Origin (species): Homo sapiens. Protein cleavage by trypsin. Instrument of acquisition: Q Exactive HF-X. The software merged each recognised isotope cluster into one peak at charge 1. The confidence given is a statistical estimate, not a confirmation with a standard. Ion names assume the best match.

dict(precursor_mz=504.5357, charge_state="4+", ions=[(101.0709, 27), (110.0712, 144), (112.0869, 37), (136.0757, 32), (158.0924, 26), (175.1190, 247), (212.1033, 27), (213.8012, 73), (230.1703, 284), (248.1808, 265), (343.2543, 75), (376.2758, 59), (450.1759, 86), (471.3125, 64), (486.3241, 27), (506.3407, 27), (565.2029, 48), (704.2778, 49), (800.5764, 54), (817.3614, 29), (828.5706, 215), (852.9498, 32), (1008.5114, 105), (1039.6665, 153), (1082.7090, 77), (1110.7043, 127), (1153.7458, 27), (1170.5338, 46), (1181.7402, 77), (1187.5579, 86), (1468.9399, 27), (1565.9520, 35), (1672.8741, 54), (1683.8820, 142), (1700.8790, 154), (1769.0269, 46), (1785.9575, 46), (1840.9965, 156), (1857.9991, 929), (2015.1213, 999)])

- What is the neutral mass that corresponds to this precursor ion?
  That works out to 2014.114 Da: (m/z − 1.00728) × 4.

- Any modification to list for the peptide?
  Yes. To report: a TMT 6/10/11-plex tag on the N-terminus, a TMT 6/10/11-plex tag on K3 and carbamidomethylation on C11.

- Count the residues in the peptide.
  Its length is 13 residues.

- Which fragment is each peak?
  2015.1213 [precursor], 230.1703 [tag ion], 175.1190 [y1], 828.5706 [b3], 1840.9965 [b12], 1039.6665 [b5], 1110.7043 [b6], 1187.5579 [y10], 450.1759 [y3], 1082.7090 [a6], 1181.7402 [b7], 343.2543 [b1], 471.3125 [b2], 1672.8741 [y12], 800.5764 [a3], 704.2778 [y5-NH3], 565.2029 [y4], 1170.5338 [y10-NH3], 112.0869 [imm. R-NH3], 1565.9520 [b10], 817.3614 [y6-NH3], 1153.7458 [a7], 101.0709 [imm. Q], 158.0924 [y1-NH3]

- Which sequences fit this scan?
  [TMT6plex]-LQK[TMT6plex]PNAAIRDC[Carbamidomethyl]DR
ID confidence: 0.99